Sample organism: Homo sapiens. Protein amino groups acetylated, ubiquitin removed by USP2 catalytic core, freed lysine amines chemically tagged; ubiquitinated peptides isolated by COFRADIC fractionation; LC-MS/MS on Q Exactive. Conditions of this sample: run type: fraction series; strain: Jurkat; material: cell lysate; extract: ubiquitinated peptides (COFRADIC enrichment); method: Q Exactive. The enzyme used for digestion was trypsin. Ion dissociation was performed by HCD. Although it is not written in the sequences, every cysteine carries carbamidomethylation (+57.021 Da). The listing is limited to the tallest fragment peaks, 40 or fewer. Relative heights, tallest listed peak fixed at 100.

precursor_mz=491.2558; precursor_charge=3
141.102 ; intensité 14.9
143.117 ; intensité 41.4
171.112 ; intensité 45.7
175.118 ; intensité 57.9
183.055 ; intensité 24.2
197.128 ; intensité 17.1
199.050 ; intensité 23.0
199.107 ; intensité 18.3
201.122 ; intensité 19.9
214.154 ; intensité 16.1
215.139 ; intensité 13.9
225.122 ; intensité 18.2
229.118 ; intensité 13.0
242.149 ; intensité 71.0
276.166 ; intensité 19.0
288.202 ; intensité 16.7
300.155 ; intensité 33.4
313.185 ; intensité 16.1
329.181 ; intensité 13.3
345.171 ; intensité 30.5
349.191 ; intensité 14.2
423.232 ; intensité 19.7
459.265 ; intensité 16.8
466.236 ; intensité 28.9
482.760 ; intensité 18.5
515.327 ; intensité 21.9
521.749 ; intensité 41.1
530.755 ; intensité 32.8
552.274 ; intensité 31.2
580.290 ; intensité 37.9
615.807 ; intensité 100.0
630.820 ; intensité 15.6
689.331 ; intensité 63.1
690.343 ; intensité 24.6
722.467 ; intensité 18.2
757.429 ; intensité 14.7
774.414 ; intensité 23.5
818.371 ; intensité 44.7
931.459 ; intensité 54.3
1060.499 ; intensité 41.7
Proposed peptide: (ac)-AKAVELEHETFR
Probability: 0.98
Could also be: none in contention
PTMs: acetylation on the N-terminus; Theoretical neutral mass: 1470.7467 Da; Precursor mass error: -0.8 ppm; Intensity explained: 72%; Bond coverage: 9 of 11; Protein's organism: Homo sapiens
Peak annotations: internal AV-28 at 143.117; internal AV at 171.112; y1 at 175.118; internal VE-28 at 201.122; a2 at 214.154; b2-17 at 225.122; internal VE at 229.118; b2 at 242.149; internal AVE at 300.155; b3 at 313.185; y5(2+) at 345.171; y3 at 423.232; y7(2+) at 466.236; y8-18(2+) at 521.749; y8(2+) at 530.755; y4 at 552.274; y9(2+) at 580.290; y10(2+) at 615.807; y5 at 689.331; y6 at 818.371; y7 at 931.459; y8 at 1060.499